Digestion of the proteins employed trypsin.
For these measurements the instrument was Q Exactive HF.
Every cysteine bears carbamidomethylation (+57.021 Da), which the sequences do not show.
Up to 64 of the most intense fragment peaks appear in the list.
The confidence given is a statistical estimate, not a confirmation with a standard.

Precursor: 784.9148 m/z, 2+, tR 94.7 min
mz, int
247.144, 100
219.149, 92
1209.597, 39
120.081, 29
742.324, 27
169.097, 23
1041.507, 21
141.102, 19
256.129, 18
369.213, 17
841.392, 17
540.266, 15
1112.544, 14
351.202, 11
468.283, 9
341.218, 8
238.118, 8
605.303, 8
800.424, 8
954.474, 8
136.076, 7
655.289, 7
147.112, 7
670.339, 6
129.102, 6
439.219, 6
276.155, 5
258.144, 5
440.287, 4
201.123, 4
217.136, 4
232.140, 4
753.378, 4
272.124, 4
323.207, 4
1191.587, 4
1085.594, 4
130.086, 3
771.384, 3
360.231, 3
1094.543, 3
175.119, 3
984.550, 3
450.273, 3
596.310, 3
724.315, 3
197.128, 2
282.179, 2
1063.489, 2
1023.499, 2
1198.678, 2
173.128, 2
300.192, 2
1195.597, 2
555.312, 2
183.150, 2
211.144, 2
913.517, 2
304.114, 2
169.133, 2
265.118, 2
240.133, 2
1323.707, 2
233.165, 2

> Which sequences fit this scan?
VFIPASLVSDTYEK
Posterior probability: 99%
Competing matches: none found

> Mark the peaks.
247.14 -> b2, 219.15 -> a2, 1209.60 -> y11, 120.08 -> imm F, 742.32 -> y6, 169.10 -> PA internal, 1041.51 -> y9, 141.10 -> PA-CO internal, 256.13 -> PAS internal, 369.21 -> IPAS internal, 841.39 -> y7, 540.27 -> y4, 1112.54 -> y10, 468.28 -> PASLV internal, 238.12 -> PAS-H2O internal, 605.30 -> y11²⁺, 954.47 -> y8, 136.08 -> imm Y, 655.29 -> y5, 147.11 -> y1, 129.10 -> y1-H2O, 439.22 -> y3, 276.16 -> y2, 258.14 -> y2-H2O, 201.12 -> SL internal, 1191.59 -> y11-H2O, 130.09 -> y1-NH3, 360.23 -> b3, 1094.54 -> y10-H2O, 724.32 -> y6-H2O, 282.18 -> IPA internal, 1023.50 -> y9-H2O, 173.13 -> SL-CO internal, 300.19 -> SLV internal, 555.31 -> PASLVS internal, 183.15 -> IP-CO internal, 211.14 -> IP internal, 304.11 -> SDT internal, 265.12 -> TY internal

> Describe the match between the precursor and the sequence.
Error +1.1 ppm vs. calculated m/z 784.9140.

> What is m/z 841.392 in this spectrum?
m/z 841.392 is assigned as y7, that is, the last 7 residues (VSDTYEK), charge 1+.

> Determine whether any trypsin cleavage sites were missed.
The peptide contains none.

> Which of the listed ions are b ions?
b2 and b3.